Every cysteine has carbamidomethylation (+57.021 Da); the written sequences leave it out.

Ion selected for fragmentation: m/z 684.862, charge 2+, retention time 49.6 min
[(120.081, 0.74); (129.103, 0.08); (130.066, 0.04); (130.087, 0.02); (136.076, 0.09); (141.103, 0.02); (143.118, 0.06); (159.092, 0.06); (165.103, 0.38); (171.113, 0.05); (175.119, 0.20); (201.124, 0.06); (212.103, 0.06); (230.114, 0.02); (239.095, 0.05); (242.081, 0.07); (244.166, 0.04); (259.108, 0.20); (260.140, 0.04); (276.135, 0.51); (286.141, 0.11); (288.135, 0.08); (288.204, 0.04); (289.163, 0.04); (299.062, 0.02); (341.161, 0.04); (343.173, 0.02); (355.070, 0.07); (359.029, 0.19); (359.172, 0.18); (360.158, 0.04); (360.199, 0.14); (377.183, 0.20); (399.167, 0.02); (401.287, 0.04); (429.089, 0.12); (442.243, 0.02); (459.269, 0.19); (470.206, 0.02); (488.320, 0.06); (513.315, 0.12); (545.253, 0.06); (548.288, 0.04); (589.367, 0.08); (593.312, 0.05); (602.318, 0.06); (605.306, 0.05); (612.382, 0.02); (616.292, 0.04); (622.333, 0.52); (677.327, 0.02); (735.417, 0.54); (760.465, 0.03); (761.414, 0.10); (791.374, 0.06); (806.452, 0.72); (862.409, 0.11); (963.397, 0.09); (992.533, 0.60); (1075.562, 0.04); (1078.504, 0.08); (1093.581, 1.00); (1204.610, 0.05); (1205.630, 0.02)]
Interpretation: FQTWALYVANR [very high]
Mods: none | Elemental formula: C65H93N17O16 | Cleavages seen: 9 of 10 | Source protein: Small RNA 2'-O-methyltransferase (HENMT1, Q5T8I9) | Position in protein: 190-200 | Organism: Homo sapiens | Neutral mass: 1367.709 Da | Residues whose order the peaks leave open: F1-Q2
Peak annotations: 120.08 [F immonium] | 136.08 [Y immonium] | 143.12 [int VA-CO] | 159.09 [W immonium] | 171.11 [int VA] | 175.12 [y1+] | 212.10 [int QT-H2O] | 230.11 [int QT] | 259.11 [b2-NH3+] | 260.14 [int TW-CO] | 276.14 [b2+] | 288.14 [int TW] | 289.16 [y2+] | 343.17 [y3-NH3+] | 359.17 [b3-H2O+] | 360.16 [b3-NH3+] | 360.20 [y3+] | 377.18 [b3+] | 442.24 [y4-NH3+] | 459.27 [y4+] | 545.25 [b4-H2O+] | 602.32 [y10-H2O++] | 605.31 [y5-NH3+] | 616.29 [b5-H2O+] | 622.33 [y5+] | 735.42 [y6+] | 806.45 [y7+] | 992.53 [y8+] | 1075.56 [y9-H2O+] | 1093.58 [y9+] | 1204.61 [y10-NH3+]

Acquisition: In terms of species, the sample is from Homo sapiens. Fragmentation method: HCD.